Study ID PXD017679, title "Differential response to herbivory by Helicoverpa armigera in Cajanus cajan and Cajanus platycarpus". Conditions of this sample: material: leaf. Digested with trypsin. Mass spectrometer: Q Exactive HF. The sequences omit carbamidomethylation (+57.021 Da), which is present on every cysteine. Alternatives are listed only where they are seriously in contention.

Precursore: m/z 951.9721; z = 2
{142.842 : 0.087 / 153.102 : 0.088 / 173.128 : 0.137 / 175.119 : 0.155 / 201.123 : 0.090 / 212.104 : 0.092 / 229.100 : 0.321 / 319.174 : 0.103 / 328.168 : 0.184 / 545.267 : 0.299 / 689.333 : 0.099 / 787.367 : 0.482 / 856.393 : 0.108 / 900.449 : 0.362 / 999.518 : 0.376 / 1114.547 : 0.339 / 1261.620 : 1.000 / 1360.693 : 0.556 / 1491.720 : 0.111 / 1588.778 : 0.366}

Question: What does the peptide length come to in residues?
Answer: Length: 17 residues.

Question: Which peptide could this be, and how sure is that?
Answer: SLNPMVFDVLNQPEGSR (confidence 99%)

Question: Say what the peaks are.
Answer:
175.119,y1
319.174,y3
545.267,y5
787.367,y7
900.449,y8
999.518,y9
1114.547,y10
1261.620,y11
1360.693,y12
1491.720,y13
1588.778,y14
201.123,b2
173.128,a2
212.104,internal NP
229.100,internal PM
328.168,internal PMV
689.333,internal PMVFDV

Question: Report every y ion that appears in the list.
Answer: y1, y3, y5, y7, y8, y9, y10, y11, y12, y13 and y14.

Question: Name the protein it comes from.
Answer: Histone-lysine N-methyltransferase, H3 lysine-9 specific SUVH1 (KK1_018649, A0A151TAH5), residues 165 to 181.